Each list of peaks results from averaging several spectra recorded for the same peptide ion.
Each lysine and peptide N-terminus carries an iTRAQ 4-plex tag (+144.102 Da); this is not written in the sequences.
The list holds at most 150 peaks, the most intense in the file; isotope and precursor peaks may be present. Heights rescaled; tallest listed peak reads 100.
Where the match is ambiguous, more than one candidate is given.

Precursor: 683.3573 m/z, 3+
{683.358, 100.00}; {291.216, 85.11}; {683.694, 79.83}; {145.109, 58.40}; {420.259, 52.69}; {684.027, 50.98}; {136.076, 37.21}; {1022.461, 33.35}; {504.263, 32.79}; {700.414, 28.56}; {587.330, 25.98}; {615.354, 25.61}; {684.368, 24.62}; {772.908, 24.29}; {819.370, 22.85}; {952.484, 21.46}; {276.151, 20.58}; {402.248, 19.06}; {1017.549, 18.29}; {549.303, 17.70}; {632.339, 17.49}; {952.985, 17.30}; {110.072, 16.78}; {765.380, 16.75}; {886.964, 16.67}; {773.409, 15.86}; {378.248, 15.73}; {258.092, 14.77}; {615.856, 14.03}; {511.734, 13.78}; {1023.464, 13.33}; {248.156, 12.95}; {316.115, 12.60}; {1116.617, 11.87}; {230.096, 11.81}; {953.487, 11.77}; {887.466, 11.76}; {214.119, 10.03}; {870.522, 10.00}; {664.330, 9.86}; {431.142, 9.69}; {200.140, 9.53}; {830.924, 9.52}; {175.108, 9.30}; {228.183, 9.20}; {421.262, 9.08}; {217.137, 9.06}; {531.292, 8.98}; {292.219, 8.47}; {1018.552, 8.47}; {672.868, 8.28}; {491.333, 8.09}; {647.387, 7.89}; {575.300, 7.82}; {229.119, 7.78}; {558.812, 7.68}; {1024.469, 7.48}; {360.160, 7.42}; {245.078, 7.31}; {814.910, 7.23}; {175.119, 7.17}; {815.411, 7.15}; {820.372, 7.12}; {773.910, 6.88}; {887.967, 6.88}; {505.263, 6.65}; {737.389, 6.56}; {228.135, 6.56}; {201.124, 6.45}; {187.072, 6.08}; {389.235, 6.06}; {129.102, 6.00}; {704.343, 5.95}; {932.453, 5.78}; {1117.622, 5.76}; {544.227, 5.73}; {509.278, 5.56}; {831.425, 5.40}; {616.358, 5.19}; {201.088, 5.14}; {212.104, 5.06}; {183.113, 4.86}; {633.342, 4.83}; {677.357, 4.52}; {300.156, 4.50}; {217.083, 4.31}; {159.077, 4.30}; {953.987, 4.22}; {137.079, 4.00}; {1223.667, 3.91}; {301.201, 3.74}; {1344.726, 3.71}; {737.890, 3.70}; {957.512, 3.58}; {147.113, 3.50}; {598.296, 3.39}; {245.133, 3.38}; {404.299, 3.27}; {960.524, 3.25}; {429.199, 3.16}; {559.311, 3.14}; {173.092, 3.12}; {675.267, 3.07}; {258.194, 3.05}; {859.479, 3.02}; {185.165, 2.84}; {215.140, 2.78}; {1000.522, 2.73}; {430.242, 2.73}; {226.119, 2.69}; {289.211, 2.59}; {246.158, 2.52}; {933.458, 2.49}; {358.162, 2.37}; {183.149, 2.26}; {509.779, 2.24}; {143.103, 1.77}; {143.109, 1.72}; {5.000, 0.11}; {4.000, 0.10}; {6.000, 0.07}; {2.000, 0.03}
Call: MLDAEDIVGTARPDEK, near certain
PTMs: only the fixed ones; Molecular formula: C81[13C]6H146N22[15N]2O30S; Matched intensity: 65%
What each peak is: 683.358 [precursor^3+] | 291.216 [y1] | 683.694 [precursor^3+ isotope] | 145.109 [cleaved tag] | 420.259 [y2] | 684.027 [precursor^3+ 2nd isotope] | 504.263 [b3] | 615.354 [y10^2+] | 684.368 [precursor^3+ 3rd isotope] | 772.908 [y13^2+] | 819.370 [b6] | 276.151 [b1] | 402.248 [y2-H2O] | 1017.549 [y8] | 632.339 [y4] | 886.964 [y15^2+] | 773.409 [y13^2+ isotope] | 615.856 [y10^2+ isotope] | 248.156 [a1] | 316.115 [internal DAE] | 1116.617 [y9] | 887.466 [y15^2+ isotope] | 431.142 [internal DAED] | 421.262 [y2 isotope] | 292.219 [y1 isotope] | 1018.552 [y8 isotope] | 672.868 [y11^2+] | 575.300 [b4] | 229.119 [internal LD] | 558.812 [y9^2+] | 245.078 [internal ED] | 814.910 [b14^2+] | 815.411 [b14^2+ isotope] | 820.372 [b6 isotope] | 773.910 [y13^2+ 2nd isotope] | 887.967 [y15^2+ 2nd isotope] | 505.263 [b3 isotope] | 737.389 [y12^2+] | 201.124 [internal LD-CO] | 187.072 [internal DA] | 389.235 [b2] | 704.343 [b5] | 932.453 [b7] | 1117.622 [y9 isotope] | 509.278 [y8^2+] | 616.358 [y10^2+ 2nd isotope] | 201.088 [internal AE] | 633.342 [y4 isotope] | 677.357 [precursor-H2O^3+] | 300.156 [internal LDA] | 217.083 [internal ED-CO] | 159.077 [internal GT] | 1344.726 [y11] | 737.890 [y12^2+ isotope] | 960.524 [y7] | 429.199 [internal LDAE] | 559.311 [y9^2+ isotope] | 173.092 [internal TA] | 859.479 [y6] | 1000.522 [y8-NH3] | 430.242 [y6^2+] | 933.458 [b7 isotope] | 358.162 [internal EDI] | 509.779 [y8^2+ isotope]

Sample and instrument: The sample comes from Plasmodium falciparum. The data were collected using HCD fragmentation.